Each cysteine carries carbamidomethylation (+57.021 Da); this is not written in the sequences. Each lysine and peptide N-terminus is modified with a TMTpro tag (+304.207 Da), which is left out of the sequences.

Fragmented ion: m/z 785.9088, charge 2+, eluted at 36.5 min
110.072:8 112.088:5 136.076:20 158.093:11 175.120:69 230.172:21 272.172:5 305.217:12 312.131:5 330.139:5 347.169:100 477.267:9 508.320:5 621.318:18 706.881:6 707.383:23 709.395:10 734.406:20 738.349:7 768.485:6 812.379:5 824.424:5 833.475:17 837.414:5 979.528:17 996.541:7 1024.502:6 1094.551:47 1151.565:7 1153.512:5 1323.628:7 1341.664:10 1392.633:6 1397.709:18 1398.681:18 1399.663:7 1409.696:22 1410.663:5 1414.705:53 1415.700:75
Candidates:
1. GDGSIVYLDGDR | 99%
PTMs: only the fixed ones
Formula: C61[13C]7H108N16[15N]2O24
Precursor mass error: +4.5 ppm
Cleavages seen: 7 of 11
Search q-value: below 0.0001
Protein match: Deubiquitinating protein VCPIP1 (Vcpip1, Q8CDG3)
Location: 550-561
Species: Mus musculus
Precursor neutral mass: 1569.803 Da
Stretches of unproven order: G1-D2, G3-S4, L8-D9, G10-D11
Peak annotations:
347.169,y3
175.120,y1
1094.551,y10
136.076,Y immonium
734.406,b5
621.318,b4
833.475,b6
305.217,whole tag
158.093,y1-NH3
477.267,b2
996.541,b7
738.349,y6
837.414,y7
330.139,y3-NH3
112.088,R-NH3 immonium

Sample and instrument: Biological source: Mus musculus. Sample conditions: material: medial prefrontal cortex. Enzymatic digestion was performed using trypsin. Which instrument? Orbitrap Fusion Lumos.